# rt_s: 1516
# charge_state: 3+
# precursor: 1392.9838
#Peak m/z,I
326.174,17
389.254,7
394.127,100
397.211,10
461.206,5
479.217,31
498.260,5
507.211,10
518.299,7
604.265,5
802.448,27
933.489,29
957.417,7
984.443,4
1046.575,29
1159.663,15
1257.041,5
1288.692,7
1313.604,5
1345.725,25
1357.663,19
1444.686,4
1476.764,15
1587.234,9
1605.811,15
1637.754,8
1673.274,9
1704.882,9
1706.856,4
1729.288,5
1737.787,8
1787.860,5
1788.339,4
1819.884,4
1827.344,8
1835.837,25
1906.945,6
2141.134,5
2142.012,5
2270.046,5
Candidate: YDDIPVEATGNNC(+71.04)PPHIESFSDVEMGEIIMGNIELTR
Probability: 0.85
Elemental formula: C179H278N46O63S3 | Mass error: +4.1 ppm | Explained intensity: 90% | Bonds covered: 23 of 36 | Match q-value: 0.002 | Protein: ATP-dependent RNA helicase DDX3X (DDX3X, O00571) | Taxon: Homo sapiens | Precursor neutral mass: 4175.930 Da
Interpreted peaks: 326.174 int(DIP), 389.254 y3, 394.127 b3, 397.211 int(PVEA), 479.217 a4, 498.260 int(PVEAT), 507.211 b4, 518.299 y4, 604.265 b5, 802.448 y7, 933.489 y8, 1046.575 y9, 1159.663 y10, 1288.692 y11, 1345.725 y12, 1357.663 y24^2, 1444.686 y25^2, 1476.764 y13, 1587.234 y28^2, 1605.811 y14, 1637.754 y29^2, 1673.274 y30^2, 1704.882 y15, 1729.288 y31-NH3^2, 1737.787 y31^2, 1819.884 y16, 1827.344 y33-NH3^2, 1835.837 y33^2, 1906.945 y17, 2270.046 y20

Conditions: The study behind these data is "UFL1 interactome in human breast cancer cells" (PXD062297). Derived from Homo sapiens. Anti-Flag magnetic bead immunoprecipitation from NETN lysates, SDS-PAGE, Coomassie-stained lanes excised, in-gel trypsin digestion, peptides in 0.5% formic acid; nanoLC (EASY-nLC 1000) on Q Exactive Plus. Sample details: strain: MDA-MB-231; material: cells; genotype: stable expression of Flag-UFL1; treatment: MG132; anti-Flag pull-down of Flag-UFL1; time: 6 h MG132; extract: anti-Flag immunoprecipitate, in-gel tryptic digest. Digestion was done with trypsin. Fragmentation: HCD.